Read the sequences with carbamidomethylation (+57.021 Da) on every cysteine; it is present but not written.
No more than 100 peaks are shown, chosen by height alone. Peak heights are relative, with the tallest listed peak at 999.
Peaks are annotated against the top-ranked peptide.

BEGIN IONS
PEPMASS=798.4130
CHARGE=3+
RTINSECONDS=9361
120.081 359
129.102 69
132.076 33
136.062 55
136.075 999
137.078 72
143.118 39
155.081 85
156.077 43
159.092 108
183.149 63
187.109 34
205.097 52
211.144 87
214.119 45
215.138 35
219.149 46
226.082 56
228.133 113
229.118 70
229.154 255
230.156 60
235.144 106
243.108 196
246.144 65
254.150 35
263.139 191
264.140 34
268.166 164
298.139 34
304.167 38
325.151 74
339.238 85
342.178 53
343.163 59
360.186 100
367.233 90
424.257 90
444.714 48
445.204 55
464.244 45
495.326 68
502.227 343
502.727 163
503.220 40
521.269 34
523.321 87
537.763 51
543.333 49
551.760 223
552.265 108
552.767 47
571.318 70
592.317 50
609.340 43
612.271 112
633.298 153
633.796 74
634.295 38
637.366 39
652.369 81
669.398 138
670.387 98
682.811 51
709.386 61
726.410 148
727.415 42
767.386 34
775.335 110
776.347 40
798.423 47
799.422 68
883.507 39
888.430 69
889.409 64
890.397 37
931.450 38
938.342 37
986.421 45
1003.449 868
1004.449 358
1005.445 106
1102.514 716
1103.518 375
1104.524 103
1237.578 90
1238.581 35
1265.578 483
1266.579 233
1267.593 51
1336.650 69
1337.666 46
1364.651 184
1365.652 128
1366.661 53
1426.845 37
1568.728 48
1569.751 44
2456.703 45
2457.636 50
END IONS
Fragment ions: y2 (246.144); y3 (360.186); y6 (669.398); y7 (726.410); b5 (612.271); b6 (775.335); b7 (888.430); b7^2 (444.714); b8 (1003.449); b8^2 (502.227); b9 (1102.514); b9^2 (551.760); b10 (1265.578); b10^2 (633.298); b11 (1364.651); b13 (1568.728); y2-18 (228.133); y2-17 (229.118); y3-18 (342.178); y3-17 (343.163); y6-17 (652.369); y7-17 (709.386); b8-17 (986.421); a10 (1237.578); a11 (1336.650); internal GP (155.081); internal PL-28 (183.149); internal FG (205.097); internal PL (211.144); internal VN (214.119); internal VY-28 (235.144); internal NQ (243.108); internal VGP (254.150); internal VY (263.139); internal GPL (268.166); internal VFG (304.167); internal VGPL (367.233); internal PLVN (424.257); immonium F (120.081); immonium Y (136.075); immonium Y+i (137.078); internal VY+i (264.140); b8^2+i (502.727); b9^2+i (552.265); b9^2+2i (552.767); b10^2+i (633.796); b10^2+2i (634.295); y7+i (727.415); b8+i (1004.449); b8+2i (1005.445); b9+i (1103.518); b9+2i (1104.524); a10+i (1238.581); b10+i (1266.579); b10+2i (1267.593); b11+i (1365.652); b11+2i (1366.661)
Interpretation: NPREDYLDVYVFGVGPLVNQV - 99%
Chemical formula: C110H165N27O33; Monoisotopic mass: 2392.2063 Da; Intensity explained: 79%; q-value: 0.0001; Taxon: Homo sapiens; Peptide ends: one end was not made by the enzyme; Order taken from the database: N1-D5, F12-G13, P16-V18, Q20-V21

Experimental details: Organism of origin: Homo sapiens. Conditions of this sample: material: L-PRF conditioned medium; extract: conditioned medium, 3 kDa ultrafiltration. The peptides result from digestion with trypsin. Precursors were fragmented using HCD; instrument: LTQ Orbitrap Elite.